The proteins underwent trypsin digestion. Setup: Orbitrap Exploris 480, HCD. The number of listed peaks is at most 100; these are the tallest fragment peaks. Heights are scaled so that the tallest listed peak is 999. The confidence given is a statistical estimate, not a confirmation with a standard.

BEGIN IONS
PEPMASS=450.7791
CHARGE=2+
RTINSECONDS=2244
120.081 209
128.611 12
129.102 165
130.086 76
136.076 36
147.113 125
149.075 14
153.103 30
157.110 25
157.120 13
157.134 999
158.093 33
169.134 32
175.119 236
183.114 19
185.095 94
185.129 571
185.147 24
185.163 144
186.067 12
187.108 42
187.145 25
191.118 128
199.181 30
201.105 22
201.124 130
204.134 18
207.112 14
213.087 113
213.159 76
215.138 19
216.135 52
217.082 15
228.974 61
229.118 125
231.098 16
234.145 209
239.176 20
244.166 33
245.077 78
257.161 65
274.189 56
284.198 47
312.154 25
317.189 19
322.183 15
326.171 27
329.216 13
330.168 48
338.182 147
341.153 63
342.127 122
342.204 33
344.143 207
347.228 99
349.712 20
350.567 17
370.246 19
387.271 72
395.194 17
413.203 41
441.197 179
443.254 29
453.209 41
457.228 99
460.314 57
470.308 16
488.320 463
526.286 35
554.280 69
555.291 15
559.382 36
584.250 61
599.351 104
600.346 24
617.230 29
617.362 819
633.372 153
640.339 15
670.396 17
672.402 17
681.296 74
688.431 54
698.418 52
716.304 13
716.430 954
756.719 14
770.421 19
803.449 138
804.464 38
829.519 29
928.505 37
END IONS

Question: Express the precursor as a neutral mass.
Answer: Take the m/z, subtract 1.00728, multiply what remains by 2, and you get 899.544 Da.

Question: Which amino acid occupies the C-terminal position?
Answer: Residue: arginine (R).

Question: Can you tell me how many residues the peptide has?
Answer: Number of residues: 8.

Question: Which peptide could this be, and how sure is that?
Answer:
#1 ALVETIVR, 0.99

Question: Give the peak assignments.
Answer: 157.110 is y1-H2O+; 157.134 is a2+; 158.093 is y1-NH3+; 175.119 is y1+; 185.129 is b2+; 185.163 is int(LV-CO); 187.145 is int(TI-CO); 201.124 is int(VE-CO); 213.087 is int(ET-H2O); 213.159 is int(LV); 215.138 is int(TI); 229.118 is int(VE); 231.098 is int(ET); 257.161 is y2-NH3+; 274.189 is y2+; 284.198 is b3+; 312.154 is int(VET-H2O); 330.168 is int(VET); 342.204 is int(LVE); 349.712 is y6-H2O++; 370.246 is y3-NH3+; 387.271 is y3+; 443.254 is int(LVET); 470.308 is y4-H2O+; 488.320 is y4+; 599.351 is y5-H2O+; 617.362 is y5+; 698.418 is y6-H2O+; 716.430 is y6+; 829.519 is y7+

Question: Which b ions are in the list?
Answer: b2 and b3.

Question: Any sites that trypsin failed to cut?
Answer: It has none.

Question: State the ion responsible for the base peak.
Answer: What appears at m/z 157.134 is a2+, namely the first 2 residues (AL), charge 1+, minus CO.

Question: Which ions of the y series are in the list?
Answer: y1, y2, y3, y4, y5, y6 and y7.